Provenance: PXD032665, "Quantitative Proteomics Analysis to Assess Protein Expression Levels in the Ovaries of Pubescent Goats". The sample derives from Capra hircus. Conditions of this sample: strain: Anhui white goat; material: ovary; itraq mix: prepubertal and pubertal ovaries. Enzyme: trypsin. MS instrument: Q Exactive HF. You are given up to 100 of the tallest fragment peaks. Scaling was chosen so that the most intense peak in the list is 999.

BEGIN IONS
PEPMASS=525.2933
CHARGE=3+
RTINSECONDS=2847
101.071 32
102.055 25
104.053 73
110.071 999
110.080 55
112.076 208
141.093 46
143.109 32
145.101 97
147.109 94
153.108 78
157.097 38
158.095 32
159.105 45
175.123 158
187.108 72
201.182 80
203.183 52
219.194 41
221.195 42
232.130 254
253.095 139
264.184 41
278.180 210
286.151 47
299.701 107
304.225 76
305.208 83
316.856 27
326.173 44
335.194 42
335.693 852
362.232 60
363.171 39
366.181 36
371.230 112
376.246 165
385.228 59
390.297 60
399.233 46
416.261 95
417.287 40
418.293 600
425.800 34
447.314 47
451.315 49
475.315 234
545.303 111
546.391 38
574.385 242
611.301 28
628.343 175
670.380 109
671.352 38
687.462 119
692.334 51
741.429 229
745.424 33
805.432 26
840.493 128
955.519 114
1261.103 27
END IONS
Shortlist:
1. (+304.21)-LHDVLM(+15.99)ELQR (confident)
Chemical formula: C61[13C]7H116N19[15N]O20S
Calculated mass: 1572.8601 Da
Explained intensity: 51%
Cleavages seen: 7 of 9
Precursor neutral mass: 1572.858 Da
Residues whose order the peaks leave open: L8-R10
Peak labels:
imm Q	101.071
imm E	102.055
imm M	104.053
imm H	110.071
b2 2+	278.180
y2-NH3	286.151
b3 2+	335.693
b4 2+	385.228
a1	390.297
y3-NH3	399.233
y3	416.261
b1	418.293
y4	545.303
y5-CH4SO	628.343
b3	670.380
y5	692.334
y7-CH4SO	840.493
y8-CH4SO	955.519